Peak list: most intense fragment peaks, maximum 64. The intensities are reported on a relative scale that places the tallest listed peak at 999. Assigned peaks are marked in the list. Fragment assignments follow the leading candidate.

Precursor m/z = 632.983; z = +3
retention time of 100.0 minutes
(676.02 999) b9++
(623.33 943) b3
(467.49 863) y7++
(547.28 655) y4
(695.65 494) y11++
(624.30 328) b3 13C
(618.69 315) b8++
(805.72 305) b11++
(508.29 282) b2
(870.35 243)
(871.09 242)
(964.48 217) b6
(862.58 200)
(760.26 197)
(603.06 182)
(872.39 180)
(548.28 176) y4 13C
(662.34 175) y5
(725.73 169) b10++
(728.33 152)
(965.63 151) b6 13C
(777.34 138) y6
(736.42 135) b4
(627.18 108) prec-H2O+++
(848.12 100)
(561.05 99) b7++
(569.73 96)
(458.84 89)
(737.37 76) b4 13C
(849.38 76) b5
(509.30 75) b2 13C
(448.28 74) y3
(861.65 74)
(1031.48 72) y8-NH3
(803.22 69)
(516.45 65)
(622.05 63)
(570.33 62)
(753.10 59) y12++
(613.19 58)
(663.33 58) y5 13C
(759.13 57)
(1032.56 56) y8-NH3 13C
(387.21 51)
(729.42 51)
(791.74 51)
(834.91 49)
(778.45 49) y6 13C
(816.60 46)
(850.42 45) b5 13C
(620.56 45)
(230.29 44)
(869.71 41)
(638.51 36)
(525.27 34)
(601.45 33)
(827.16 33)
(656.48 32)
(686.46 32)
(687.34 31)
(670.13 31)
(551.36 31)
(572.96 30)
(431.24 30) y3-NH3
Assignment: [TMT6plex]-YDDLLDRDDVC[Carbamidomethyl]LR
Assignment confidence: 99%
Formula: C77[13C]4H130N21[15N]O28S
Monoisotopic mass: 1895.9250 Da
Bonds covered: 11 of 12
Organism: Paratrimastix pyriformis
Observed mass: 1895.927 Da
Order not fixed by the main ion series: L12-R13

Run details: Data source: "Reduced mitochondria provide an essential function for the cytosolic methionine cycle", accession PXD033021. Taxon: Paratrimastix pyriformis. The sample: material: cells; tmt channels: differential centrifugation subcellular fractions (LOPIT). Enzyme used for proteolysis: trypsin. Spectra were recorded on Orbitrap Fusion using CID fragmentation. Fragment masses are of low resolution, good to about 0.5 m/z.